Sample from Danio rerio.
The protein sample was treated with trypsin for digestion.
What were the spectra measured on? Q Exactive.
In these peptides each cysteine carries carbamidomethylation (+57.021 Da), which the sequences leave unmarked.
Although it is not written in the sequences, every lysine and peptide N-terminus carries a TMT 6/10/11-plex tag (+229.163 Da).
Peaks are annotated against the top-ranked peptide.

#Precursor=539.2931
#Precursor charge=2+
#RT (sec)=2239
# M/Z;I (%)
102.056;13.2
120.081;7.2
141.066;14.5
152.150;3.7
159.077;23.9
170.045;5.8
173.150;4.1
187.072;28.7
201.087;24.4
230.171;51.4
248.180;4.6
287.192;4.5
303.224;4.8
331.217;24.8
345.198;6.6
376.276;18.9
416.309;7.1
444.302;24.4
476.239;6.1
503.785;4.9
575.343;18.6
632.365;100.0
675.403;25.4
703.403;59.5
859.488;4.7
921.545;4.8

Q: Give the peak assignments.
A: 331.217 -> b1; 444.302 -> b2; 575.343 -> b3; 632.365 -> b4; 703.403 -> b5; 859.488 -> b7; 201.087 -> y2-H2O; 303.224 -> a1; 416.309 -> a2; 675.403 -> a5; 159.077 -> int(GE-CO); 187.072 -> int(GE); 102.056 -> immonium E; 230.171 -> tag ion

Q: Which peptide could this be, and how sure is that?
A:
* TIMGAVGEA | near certain

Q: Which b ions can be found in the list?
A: b1, b2, b3, b4, b5 and b7.

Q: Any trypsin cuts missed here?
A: No site was missed.

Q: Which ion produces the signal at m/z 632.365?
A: The peak at m/z 632.365 is assigned to b4, which represents the first 4 residues (TIMG), charge 1+.

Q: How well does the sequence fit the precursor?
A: Theory gives m/z 539.2942; the error is then -2.1 ppm.